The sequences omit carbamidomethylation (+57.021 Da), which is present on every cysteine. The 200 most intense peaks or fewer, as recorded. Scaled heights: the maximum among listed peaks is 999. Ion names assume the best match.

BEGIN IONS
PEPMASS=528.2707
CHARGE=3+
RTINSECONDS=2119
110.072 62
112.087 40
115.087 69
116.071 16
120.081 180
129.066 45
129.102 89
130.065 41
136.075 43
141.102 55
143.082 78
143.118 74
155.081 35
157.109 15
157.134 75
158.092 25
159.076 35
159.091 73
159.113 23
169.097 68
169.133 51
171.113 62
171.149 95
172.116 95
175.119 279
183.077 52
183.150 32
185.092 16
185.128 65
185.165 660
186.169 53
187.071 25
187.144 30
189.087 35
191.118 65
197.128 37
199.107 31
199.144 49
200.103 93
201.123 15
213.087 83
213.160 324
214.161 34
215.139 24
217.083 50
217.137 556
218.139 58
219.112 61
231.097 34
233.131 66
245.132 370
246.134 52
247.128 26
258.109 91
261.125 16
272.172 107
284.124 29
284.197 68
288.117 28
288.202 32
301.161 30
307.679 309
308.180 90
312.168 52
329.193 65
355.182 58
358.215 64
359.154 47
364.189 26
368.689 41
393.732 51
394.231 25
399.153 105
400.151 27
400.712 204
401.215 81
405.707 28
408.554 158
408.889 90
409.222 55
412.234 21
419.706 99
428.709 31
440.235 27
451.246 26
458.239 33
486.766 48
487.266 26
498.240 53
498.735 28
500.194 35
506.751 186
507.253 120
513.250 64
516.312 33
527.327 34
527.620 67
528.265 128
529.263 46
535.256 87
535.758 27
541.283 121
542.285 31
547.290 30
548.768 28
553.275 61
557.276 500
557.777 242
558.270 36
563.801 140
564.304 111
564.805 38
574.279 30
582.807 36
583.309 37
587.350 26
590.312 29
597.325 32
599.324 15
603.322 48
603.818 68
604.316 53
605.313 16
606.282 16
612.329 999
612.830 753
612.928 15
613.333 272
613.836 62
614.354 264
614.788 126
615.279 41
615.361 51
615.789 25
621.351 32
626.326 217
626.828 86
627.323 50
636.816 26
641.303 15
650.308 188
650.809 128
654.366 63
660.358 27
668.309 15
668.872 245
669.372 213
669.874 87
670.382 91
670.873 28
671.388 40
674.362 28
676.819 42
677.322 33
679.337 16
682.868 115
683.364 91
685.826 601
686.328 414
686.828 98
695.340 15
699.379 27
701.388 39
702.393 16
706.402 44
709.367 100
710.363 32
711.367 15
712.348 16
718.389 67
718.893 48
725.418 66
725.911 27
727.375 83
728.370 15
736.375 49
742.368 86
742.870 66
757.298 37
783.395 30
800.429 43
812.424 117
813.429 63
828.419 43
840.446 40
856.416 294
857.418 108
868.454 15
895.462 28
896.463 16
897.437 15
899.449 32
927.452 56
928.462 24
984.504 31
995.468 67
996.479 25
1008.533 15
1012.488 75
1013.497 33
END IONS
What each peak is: y(1) (175.12), y(2) (272.17), y(4) (614.35), y(4)++ (307.68), y(6)++ (400.71), y(8) (1012.49), y(8)++ (506.75), y(9)++ (557.28), y(10)++ (614.79), y(11)++ (650.31), y(12)++ (685.83), y(13)++ (742.37), b(2) (213.16), b(3) (284.20), b(8) (783.40), y(1)-H2O (157.11), y(1)-NH3 (158.09), y(4)-NH3 (597.33), y(5)-NH3 (712.35), y(7)-H2O (897.44), y(8)-NH3 (995.47), y(8)-NH3++ (498.24), y(9)-NH3++ (548.77), y(11)-H2O++ (641.30), y(12)-H2O++ (676.82), a(2) (185.17), internal AAD (258.11), internal PDA (284.12), internal ADT (288.12), internal AADT (359.15), internal PDAD (399.15), Imm-R-NH3 (112.09), Imm-W (159.09), a(2) isotope (186.17), b(2) isotope (214.16), y(4)++ isotope (308.18), y(6)++ isotope (401.22), y(8)++ isotope (507.25), y(9)++ isotope (557.78), y(4) isotope (615.36), y(11)++ isotope (650.81), y(12)-H2O++ isotope (677.32), y(12)++ isotope (686.33), y(12)++ 2nd isotope (686.83), y(13)++ isotope (742.87), y(8)-NH3 isotope (996.48), y(8) isotope (1013.50)
Proposed sequence: VLAADTPDADWRPR
Reliability: confident, 99%
PTMs: none
Elemental formula: C69H107N21O22
Share of listed intensity explained: 36%
From protein: TetR-family transcriptional regulator (FRAAL2453, Q0RMZ4)
Location: 83-96
Organism: Frankia alni
Precursor neutral mass: 1581.790 Da
Looks chimeric with: MLLPTGRPGETVPGR/3 at m/z 527.62, with b(2) (245.13), y(3) (329.19), b(3) (358.22), b(6) (613.33), y(8) (812.42)

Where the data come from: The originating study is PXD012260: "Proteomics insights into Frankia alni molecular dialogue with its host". organism=Frankia alni ACN14a. The sample: strain: ACN14a. Protease for the digest: trypsin. Acquisition instrument: Q Exactive.